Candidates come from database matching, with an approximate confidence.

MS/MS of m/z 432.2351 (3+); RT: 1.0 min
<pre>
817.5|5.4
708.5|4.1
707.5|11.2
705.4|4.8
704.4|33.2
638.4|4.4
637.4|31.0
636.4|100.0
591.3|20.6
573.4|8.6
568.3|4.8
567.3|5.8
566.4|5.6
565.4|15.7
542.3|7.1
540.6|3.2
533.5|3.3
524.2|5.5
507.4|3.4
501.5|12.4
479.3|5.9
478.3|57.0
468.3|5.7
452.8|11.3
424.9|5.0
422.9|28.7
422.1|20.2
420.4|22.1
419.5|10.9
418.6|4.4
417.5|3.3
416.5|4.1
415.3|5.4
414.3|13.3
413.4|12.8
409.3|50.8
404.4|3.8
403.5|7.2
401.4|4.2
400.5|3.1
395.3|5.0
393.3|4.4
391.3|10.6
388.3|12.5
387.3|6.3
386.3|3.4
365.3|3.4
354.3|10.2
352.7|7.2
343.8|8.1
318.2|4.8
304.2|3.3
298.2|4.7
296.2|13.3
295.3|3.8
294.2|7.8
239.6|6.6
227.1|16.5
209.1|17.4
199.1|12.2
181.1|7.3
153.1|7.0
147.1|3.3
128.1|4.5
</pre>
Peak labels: 147.1 (y1 +K) | 294.2 (y2 +F) | 365.3 (y3 +A) | 478.3 (y4 +L) | 704.4 (y6 +IL) | 817.5 (b6) | 409.3 (b6(2+)) | 501.5 (b8(2+) +LA) | 318.2 (a2) | 296.2 (y5(2+) or b4(2+)) | 343.8 (b5-18(2+) or y6-18(2+)) | 591.3 (b4 or y5) | 479.3 (y4 13C) | 705.4 (y6 13C)
Putative peptide: (+42.01)-M(+15.99)RMNILLAFK
Probability correct: 65%
Lower-ranked matches: (+42.01)-MRM(+15.99)NILLAFK [20%]; KIDFSLISSER [5%]
Neutral mass: 1293.683 Da

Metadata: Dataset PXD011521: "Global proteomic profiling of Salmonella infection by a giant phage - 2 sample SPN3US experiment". Enzyme: trypsin. Source instrument: LTQ Orbitrap Velos. Fragment masses are of low resolution, good to about 0.5 m/z.